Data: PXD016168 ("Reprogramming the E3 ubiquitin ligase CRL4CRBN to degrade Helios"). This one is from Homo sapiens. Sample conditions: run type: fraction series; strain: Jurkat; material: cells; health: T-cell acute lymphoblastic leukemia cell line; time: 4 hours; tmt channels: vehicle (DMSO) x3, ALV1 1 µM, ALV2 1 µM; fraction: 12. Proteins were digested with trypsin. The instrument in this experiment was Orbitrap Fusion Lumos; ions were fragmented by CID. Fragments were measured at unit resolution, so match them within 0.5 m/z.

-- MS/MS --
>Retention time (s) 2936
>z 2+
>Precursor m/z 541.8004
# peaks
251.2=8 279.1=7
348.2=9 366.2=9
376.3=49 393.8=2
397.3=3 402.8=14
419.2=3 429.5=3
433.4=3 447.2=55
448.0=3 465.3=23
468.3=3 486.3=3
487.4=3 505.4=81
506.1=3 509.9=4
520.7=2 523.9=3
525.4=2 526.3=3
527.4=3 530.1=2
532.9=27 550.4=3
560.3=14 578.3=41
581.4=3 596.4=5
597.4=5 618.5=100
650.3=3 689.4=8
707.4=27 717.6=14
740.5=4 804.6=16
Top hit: DYSVLEK(+229.16)
Match confidence: firm
Calculated mass: 1081.5858 Da; Precursor mass error: +0.4 ppm; Explained intensity: 88%; Bond coverage: 5 of 6; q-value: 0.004; Measured neutral mass: 1081.586 Da
Identified fragments: 618.5: y3+, 505.4: y2+, 447.2: b4-H2O+, 376.3: y1+, 578.3: b5+, 707.4: b6+, 532.9: precursor-H2O++, 465.3: b4+, 804.6: y5+, 402.8: y5++, 717.6: y4+, 560.3: b5-H2O+, 366.2: b3+, 348.2: b3-H2O+, 251.2: a2+, 689.4: b6-H2O+, 279.1: b2+, 550.4: a5+